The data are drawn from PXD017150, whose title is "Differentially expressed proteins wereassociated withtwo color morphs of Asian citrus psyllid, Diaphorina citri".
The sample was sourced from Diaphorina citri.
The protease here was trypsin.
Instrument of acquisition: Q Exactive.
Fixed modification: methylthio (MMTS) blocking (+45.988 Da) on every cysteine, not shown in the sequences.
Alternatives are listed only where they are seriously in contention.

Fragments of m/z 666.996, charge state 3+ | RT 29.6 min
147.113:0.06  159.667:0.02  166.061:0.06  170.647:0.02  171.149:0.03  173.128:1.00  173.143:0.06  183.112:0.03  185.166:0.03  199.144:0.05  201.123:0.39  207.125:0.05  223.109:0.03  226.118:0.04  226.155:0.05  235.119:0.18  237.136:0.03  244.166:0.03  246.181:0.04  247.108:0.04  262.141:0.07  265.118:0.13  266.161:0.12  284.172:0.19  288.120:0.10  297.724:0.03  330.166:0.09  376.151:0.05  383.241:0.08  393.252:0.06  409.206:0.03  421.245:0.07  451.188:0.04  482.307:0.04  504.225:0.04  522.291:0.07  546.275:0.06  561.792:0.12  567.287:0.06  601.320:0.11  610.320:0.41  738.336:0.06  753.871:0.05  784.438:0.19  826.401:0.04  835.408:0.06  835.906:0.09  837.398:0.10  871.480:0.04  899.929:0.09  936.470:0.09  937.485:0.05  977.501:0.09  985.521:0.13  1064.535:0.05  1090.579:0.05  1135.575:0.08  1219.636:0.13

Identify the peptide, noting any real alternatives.
1. TVEYTADPHNGFNAVVHK - 99%

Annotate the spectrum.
[(147.113, "y1"), (171.149, "int(VV-CO)"), (173.128, "a2"), (183.112, "b2-H2O"), (199.144, "int(VV)"), (201.123, "b2"), (207.125, "int(PH-CO)"), (235.119, "int(PH)"), (237.136, "int(VH)"), (247.108, "int(YT-H2O)"), (265.118, "int(YT)"), (266.161, "y2-H2O"), (284.172, "y2"), (288.120, "int(TAD)"), (330.166, "b3"), (383.241, "y3"), (482.307, "y4"), (561.792, "y10²⁺"), (610.320, "y11²⁺"), (753.871, "y14²⁺"), (826.401, "y15-H2O²⁺"), (835.408, "y15²⁺"), (835.906, "y15²⁺ M+1"), (871.480, "y8"), (899.929, "y16²⁺"), (985.521, "y9"), (1219.636, "y11")]

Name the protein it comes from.
Cuticle protein 7-like (LOC103519424, A0A1S3DIR9), residues 140 to 157.

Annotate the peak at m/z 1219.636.
Ion y11 is the peak at m/z 1219.636: the last 11 residues (PHNGFNAVVHK), charge 1+.

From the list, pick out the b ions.
b2 and b3.

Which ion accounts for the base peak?
The ion a2 accounts for m/z 173.128: the first 2 residues (TV), charge 1+, minus CO.